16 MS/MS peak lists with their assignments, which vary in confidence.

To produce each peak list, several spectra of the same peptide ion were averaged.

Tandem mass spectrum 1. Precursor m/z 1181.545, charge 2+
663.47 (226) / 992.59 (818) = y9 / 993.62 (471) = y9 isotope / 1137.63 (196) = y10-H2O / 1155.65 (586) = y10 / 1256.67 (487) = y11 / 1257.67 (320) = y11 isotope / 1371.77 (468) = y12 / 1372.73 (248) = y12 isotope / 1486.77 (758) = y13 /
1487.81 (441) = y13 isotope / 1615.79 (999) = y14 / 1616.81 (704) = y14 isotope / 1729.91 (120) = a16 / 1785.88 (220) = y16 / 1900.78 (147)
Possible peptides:
1. FVSENGIEDDTYSENGVALFR, very likely

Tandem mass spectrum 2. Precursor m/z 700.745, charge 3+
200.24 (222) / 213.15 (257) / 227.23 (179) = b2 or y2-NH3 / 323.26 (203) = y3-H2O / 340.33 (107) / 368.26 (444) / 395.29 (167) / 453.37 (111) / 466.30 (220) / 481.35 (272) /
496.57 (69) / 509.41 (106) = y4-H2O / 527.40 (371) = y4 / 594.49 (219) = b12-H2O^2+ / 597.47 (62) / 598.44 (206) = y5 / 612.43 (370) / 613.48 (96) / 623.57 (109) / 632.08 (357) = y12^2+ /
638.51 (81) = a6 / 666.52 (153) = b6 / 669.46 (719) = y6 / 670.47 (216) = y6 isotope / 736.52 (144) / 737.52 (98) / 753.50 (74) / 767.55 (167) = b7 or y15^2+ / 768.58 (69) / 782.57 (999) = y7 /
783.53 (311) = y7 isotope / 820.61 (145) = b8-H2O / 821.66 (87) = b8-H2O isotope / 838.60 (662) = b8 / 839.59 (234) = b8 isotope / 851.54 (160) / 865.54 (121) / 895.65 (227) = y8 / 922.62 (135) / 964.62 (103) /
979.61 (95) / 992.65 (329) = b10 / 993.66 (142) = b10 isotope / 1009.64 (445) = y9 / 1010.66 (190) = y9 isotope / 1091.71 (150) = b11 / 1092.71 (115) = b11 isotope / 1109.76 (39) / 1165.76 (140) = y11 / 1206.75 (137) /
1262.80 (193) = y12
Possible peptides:
1. ILKPDVTAPGVNILAAWPPK, near certain

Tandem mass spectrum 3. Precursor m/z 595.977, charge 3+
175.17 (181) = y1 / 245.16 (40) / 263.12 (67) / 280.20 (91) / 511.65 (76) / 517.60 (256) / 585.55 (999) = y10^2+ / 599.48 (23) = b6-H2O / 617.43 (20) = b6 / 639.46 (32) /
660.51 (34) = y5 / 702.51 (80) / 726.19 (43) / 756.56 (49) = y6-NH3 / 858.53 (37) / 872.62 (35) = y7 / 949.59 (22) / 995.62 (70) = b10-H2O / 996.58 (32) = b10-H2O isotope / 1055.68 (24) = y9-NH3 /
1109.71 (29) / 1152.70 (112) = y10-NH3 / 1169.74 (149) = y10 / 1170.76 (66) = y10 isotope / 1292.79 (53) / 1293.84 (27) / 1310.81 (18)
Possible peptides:
1. GDM[Oxidation]PTVPAEVIESIRR, very likely

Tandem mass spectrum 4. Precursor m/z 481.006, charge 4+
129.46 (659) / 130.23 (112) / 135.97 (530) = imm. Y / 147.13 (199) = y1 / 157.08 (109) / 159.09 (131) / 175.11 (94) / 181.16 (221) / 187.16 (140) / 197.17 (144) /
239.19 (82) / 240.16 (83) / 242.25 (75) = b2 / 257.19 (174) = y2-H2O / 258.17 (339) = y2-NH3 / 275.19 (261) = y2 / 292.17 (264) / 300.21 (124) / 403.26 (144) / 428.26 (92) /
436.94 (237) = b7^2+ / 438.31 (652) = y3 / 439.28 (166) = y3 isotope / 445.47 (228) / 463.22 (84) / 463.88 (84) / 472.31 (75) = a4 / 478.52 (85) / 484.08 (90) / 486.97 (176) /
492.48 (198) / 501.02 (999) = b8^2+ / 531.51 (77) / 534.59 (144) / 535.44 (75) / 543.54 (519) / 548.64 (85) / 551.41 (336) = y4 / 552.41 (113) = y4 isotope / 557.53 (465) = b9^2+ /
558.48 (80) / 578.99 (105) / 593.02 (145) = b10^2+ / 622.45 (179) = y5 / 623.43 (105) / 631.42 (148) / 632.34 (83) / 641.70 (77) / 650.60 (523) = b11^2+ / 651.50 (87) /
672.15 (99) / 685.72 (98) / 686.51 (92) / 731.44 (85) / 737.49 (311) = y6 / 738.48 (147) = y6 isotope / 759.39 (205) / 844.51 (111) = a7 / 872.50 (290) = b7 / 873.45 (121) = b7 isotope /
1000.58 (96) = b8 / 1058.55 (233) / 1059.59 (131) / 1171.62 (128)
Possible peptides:
1. KIEETRDQLADALYQK, near certain

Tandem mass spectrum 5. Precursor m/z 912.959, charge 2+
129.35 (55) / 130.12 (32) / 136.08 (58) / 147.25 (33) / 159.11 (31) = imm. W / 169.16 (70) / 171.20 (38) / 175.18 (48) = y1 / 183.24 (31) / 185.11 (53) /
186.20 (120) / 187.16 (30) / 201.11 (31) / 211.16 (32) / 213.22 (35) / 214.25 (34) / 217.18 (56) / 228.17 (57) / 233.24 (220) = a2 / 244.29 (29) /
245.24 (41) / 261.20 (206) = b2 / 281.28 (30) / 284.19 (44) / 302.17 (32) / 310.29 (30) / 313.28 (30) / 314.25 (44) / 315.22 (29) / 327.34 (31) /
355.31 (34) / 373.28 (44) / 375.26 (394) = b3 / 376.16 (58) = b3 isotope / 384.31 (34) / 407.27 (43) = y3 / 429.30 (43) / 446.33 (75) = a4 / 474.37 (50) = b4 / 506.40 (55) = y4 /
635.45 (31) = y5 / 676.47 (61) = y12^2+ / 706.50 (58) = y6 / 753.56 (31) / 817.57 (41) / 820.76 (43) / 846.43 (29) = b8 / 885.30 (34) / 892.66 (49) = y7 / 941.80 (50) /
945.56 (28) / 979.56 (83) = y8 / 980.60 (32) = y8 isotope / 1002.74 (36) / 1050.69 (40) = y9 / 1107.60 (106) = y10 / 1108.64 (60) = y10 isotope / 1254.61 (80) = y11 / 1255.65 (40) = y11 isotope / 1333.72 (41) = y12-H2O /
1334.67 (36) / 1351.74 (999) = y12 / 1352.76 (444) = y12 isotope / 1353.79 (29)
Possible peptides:
1. FINVPFGASWAEVTMR, near certain

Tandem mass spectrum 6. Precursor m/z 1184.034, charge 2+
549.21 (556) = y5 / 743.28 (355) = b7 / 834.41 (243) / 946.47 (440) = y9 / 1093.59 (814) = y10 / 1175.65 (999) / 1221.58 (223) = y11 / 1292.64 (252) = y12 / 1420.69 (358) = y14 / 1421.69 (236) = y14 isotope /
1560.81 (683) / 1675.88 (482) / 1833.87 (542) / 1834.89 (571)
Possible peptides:
1. FNHASADGM[Oxidation]GAAQFINAVGDMAR, very likely

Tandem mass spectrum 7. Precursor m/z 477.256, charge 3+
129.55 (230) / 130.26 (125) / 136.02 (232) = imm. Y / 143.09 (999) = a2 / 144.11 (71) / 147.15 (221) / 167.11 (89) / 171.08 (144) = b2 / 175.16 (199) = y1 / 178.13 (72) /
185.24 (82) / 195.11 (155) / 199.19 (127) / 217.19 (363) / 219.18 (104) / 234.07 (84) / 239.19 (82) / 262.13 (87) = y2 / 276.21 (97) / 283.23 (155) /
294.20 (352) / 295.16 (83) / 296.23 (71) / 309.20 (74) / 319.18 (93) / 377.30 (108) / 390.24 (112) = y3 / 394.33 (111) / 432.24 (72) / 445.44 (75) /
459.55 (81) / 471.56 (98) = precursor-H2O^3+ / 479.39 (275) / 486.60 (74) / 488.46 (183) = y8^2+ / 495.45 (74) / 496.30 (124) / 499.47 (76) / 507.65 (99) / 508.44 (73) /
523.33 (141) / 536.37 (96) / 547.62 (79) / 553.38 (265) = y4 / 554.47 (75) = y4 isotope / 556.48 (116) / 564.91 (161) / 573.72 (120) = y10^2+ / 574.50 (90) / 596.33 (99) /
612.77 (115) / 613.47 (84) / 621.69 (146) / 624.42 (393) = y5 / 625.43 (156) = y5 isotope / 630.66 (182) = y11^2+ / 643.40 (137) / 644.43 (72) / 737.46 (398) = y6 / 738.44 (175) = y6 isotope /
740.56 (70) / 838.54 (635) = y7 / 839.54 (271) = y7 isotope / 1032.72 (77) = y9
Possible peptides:
1. GILNGHTLAYQSR, near certain

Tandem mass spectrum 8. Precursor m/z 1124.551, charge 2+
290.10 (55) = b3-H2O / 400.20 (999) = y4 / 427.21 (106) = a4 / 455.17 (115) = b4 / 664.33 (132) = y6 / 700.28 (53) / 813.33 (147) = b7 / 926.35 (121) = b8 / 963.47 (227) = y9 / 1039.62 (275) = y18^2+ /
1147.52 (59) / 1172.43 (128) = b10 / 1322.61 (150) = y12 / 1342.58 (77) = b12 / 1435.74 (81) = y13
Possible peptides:
1. IGHFDNEIDMLGLETYPGVK, very likely

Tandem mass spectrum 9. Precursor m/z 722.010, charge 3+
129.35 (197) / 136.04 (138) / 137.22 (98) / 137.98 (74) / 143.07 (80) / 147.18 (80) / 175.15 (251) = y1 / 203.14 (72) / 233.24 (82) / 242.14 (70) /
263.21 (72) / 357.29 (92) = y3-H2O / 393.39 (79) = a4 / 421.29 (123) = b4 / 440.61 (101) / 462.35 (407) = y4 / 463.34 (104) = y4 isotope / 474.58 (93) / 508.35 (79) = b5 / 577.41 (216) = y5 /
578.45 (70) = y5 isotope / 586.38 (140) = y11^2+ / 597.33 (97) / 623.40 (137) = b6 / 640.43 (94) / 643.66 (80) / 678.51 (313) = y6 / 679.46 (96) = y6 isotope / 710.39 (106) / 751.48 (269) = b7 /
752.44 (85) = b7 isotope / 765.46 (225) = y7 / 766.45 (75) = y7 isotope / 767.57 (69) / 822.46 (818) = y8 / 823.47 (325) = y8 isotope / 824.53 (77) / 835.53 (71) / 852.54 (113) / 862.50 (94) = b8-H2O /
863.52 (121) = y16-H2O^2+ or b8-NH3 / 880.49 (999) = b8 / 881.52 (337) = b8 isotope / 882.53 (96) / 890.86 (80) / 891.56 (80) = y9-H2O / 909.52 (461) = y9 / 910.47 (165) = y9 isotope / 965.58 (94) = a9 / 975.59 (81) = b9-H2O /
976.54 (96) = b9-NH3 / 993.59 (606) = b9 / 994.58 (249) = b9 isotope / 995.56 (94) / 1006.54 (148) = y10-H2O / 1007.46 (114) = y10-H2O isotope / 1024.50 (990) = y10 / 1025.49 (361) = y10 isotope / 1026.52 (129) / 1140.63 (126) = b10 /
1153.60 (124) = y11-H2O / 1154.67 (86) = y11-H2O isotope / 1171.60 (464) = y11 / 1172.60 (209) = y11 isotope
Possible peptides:
1. GLLHSDQELFN[Deamidated]SGSTDSTVR, near certain

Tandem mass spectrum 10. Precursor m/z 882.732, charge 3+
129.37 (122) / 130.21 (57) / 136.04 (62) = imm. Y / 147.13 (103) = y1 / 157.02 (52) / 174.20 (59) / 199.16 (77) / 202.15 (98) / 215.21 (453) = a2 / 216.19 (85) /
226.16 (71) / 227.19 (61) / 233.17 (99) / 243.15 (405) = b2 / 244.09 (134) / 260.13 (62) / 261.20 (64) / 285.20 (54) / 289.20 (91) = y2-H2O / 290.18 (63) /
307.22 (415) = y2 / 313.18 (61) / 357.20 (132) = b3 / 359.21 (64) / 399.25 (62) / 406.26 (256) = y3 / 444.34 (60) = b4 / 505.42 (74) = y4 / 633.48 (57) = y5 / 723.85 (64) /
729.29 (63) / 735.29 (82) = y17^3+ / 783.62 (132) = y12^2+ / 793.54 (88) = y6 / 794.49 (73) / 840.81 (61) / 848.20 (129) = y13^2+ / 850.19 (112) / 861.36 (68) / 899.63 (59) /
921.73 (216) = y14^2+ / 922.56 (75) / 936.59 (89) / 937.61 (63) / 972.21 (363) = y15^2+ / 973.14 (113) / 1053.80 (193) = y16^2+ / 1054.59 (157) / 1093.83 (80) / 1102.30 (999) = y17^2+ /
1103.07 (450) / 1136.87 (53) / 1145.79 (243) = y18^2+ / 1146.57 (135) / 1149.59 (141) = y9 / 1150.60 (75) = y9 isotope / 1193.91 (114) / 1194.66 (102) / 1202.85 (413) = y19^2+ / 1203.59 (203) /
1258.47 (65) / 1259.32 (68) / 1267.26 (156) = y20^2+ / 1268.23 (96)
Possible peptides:
1. IENSPYTFEMREPQMC[Carbamidomethyl]QVVC[Carbamidomethyl]K, near certain

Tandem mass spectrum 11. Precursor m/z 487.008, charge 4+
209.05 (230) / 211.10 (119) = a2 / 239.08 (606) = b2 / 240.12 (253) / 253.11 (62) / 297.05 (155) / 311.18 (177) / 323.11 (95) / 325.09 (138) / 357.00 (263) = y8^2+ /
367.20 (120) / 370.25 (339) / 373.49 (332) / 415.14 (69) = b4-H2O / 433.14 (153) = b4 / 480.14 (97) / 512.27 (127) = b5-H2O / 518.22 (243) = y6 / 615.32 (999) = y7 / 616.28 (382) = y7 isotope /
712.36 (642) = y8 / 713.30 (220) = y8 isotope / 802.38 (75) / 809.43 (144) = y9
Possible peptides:
1. HTPPPHM[Oxidation]KPPPPPAAATGK, very likely

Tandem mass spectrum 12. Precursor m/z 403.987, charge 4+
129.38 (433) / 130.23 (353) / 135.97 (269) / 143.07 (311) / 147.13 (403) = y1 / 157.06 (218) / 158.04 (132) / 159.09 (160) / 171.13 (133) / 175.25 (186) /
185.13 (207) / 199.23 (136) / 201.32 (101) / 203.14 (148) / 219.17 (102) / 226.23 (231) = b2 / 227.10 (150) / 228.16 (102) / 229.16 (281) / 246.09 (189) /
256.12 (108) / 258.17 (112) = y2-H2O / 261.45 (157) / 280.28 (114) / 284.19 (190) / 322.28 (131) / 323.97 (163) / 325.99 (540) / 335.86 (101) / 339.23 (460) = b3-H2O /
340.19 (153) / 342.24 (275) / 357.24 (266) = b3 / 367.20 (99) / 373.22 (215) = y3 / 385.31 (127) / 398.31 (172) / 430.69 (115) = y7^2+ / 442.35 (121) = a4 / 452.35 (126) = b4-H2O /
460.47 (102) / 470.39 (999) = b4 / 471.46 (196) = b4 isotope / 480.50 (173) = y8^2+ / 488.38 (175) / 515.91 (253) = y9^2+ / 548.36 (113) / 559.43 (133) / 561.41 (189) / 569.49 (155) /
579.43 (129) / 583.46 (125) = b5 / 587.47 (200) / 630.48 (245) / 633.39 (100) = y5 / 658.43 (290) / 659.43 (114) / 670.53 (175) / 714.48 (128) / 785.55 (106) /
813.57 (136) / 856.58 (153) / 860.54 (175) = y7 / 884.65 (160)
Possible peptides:
1. KPMILAVARPYPEK, near certain

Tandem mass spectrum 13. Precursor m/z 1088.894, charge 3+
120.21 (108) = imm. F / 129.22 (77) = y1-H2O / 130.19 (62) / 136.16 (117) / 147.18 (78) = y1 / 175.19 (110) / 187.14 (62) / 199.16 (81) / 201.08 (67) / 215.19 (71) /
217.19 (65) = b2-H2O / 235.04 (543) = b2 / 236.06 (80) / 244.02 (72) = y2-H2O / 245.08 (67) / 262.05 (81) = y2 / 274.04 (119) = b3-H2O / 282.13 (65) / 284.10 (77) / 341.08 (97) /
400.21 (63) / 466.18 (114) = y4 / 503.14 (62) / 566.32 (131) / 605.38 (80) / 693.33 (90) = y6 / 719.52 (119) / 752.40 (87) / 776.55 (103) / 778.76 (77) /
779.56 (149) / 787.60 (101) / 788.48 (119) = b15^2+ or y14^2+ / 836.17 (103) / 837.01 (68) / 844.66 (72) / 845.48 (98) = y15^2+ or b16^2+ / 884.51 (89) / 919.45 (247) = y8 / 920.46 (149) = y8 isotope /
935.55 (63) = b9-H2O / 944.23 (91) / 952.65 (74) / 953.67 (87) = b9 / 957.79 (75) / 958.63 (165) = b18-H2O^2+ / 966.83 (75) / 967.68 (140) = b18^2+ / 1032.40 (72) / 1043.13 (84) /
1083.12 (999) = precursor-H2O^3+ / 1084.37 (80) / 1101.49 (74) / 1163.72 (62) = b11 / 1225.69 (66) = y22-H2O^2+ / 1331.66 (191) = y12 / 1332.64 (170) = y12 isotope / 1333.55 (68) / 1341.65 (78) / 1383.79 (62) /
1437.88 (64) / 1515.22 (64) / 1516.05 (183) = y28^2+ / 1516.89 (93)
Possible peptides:
1. HPGFQ[Deamidated]AGTRPLLALDNPFPTTLPENLFGDK, toss-up
2. HPGFQAGTRPLLALDN[Deamidated]PFPTTLPENLFGDK, toss-up
The peaks do not settle the modification site.

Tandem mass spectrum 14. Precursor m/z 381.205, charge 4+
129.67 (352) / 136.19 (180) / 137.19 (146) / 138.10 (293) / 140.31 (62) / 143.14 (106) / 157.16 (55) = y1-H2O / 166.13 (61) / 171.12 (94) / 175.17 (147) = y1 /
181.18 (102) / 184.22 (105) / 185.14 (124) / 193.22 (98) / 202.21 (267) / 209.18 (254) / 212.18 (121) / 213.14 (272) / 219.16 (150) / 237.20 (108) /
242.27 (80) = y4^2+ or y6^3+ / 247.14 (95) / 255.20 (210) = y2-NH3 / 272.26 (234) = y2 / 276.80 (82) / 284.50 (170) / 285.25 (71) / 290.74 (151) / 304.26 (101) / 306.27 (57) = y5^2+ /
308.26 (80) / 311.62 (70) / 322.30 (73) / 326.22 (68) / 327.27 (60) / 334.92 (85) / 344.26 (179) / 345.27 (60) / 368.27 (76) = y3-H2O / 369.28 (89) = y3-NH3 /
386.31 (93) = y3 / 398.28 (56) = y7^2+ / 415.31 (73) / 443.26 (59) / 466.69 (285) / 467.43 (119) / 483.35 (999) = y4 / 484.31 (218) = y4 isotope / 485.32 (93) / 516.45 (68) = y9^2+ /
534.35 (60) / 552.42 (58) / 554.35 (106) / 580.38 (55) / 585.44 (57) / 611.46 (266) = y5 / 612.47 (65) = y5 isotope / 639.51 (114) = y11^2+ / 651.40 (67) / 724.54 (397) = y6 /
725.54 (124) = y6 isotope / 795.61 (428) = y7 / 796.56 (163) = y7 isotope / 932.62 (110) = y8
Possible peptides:
1. FPDMVHALKPNPR, near certain

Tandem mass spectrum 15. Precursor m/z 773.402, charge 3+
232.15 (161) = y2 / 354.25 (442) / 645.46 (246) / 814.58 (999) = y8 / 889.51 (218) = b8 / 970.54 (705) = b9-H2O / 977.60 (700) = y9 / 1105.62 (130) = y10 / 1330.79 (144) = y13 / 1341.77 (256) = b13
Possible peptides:
1. FIDAAHFSVPAGQYAVELVAGR, very likely

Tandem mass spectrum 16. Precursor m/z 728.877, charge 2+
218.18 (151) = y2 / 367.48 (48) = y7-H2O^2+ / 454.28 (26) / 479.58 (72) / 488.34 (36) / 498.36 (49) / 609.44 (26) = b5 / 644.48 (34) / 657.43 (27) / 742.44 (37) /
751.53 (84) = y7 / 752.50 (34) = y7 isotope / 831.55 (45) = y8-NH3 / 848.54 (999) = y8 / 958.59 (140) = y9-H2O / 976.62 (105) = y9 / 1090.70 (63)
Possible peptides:
1. GFYIQPTVFADAK, very likely

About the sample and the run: The analysed material came from Zea mays. The method of fragmentation was HCD. Fragment masses are of low resolution, good to about 0.5 m/z.